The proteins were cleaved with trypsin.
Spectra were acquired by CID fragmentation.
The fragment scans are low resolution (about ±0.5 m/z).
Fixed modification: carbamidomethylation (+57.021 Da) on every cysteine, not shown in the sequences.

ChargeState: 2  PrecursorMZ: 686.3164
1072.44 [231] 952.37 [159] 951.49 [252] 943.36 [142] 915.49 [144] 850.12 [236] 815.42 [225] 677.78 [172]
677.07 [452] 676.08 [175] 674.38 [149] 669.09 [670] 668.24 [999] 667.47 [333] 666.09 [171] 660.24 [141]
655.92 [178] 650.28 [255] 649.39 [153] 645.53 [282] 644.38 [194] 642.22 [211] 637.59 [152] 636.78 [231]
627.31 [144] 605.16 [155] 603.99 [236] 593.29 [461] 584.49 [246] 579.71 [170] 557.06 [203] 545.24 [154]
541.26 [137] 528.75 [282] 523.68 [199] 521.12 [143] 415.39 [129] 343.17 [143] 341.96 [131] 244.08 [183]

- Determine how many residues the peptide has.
  A total of 12 residues.

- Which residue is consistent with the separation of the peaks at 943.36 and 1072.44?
  The spacing comes out at 129.08. That corresponds to glutamate (E), residue mass 129.04.

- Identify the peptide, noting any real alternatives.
    SVIEQSTSDYDK: 0.99

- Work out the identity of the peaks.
  y2-H2O+ at 244.08, b5+ at 557.06, y10++ at 593.29, y5+ at 627.31, b6+ at 644.38, precursor-H2O++ at 677.07, y7+ or b8-NH3+ at 815.42, y8+ at 943.36, y9+ at 1072.44

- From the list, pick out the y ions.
  y5, y8, y9 and y10.

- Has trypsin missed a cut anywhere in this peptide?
  No missed cleavages.